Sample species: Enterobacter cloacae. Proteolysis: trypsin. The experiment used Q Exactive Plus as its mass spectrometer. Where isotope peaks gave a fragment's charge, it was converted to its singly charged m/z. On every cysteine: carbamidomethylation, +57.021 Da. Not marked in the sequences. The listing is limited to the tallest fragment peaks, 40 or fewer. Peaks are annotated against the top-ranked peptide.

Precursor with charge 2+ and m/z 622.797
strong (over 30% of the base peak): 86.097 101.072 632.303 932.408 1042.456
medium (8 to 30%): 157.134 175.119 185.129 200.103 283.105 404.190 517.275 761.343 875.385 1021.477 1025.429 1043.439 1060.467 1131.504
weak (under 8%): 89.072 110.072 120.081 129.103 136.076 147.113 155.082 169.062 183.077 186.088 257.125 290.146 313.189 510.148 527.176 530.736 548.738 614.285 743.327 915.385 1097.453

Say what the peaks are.
y1 (175.119) | y2 (290.146) | y3 (404.190) | y4 (517.275) | y5 (632.303) | y6 (761.343) | y7 (875.385) | y8 (932.408) | y9 (1060.467) | y9 2+ (530.736) | y10 (1131.504) | b2 (185.129) | b3 (313.189) | y6-H2O (743.327) | y8-NH3 (915.385) | y9-H2O (1042.456) | y9-NH3 (1043.439) | a2 (157.134) | parent-NH3 2+ (614.285) | internal QG (186.088) | internal AQ (200.103) | internal AQG (257.125) | immonium L/I (86.097) | immonium Q (101.072)

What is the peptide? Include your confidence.
1. LAQGNEDLNDR (99%)

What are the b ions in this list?
b2 and b3.

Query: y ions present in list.
y1, y2, y3, y4, y5, y6, y7, y8, y9 and y10.

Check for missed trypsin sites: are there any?
No, none.